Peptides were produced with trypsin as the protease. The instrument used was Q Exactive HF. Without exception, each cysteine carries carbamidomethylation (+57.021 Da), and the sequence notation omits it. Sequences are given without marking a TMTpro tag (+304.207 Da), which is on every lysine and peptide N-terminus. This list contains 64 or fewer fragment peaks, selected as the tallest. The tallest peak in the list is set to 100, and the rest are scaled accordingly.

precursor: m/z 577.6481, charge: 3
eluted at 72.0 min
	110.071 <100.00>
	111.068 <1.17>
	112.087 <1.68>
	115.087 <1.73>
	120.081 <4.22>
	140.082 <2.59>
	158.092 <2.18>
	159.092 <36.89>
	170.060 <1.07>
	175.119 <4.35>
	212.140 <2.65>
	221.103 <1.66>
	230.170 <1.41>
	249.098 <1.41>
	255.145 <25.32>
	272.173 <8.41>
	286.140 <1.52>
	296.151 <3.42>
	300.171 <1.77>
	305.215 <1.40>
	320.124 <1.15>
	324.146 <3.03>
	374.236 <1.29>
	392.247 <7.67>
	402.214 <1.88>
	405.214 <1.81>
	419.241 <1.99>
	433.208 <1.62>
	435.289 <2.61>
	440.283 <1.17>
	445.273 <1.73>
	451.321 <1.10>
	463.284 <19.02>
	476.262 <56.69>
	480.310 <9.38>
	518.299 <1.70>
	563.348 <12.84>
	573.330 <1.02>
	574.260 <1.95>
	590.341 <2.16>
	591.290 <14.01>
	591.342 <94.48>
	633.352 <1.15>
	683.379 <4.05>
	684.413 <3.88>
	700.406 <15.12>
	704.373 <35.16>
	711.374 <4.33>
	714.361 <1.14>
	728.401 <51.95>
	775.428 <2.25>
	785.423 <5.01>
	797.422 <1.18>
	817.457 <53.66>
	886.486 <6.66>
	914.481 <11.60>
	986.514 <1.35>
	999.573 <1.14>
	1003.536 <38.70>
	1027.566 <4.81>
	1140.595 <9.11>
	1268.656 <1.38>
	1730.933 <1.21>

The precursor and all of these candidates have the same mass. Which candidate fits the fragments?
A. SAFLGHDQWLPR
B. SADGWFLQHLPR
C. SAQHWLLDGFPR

Final answer: C, SAQHWLLDGFPR. Matching the b and y ions to the spectrum gives 5 for A, 5 for B and 17 for C.

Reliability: 0.99
Peaks accounted for: 175.12 is y1 | 272.17 is y2 | 419.24 is y3 | 476.26 is y4 | 591.29 is y5 | 296.15 is y5^2 | 704.37 is y6 | 817.46 is y7 | 1003.54 is y8 | 1140.60 is y9 | 1268.66 is y10 | 392.25 is b1 | 463.28 is b2 | 591.34 is b3 | 728.40 is b4 | 914.48 is b5 | 1027.57 is b6 | 158.09 is y1-NH3 | 255.15 is y2-NH3 | 402.21 is y3-NH3 | 574.26 is y5-NH3 | 986.51 is y8-NH3 | 445.27 is b2-H2O | 573.33 is b3-H2O | 711.37 is b4-NH3 | 435.29 is a2 | 563.35 is a3 | 700.41 is a4 | 886.49 is a5 | 999.57 is a6 | 1730.93 is precursor | 286.14 is int(LDG) | 300.17 is int(WL) | 320.12 is int(DGF) | 324.15 is int(HW) | 433.21 is int(LDGF) | 110.07 is immonium H | 112.09 is immonium R-NH3 | 120.08 is immonium F | 159.09 is immonium W | 305.22 is intact tag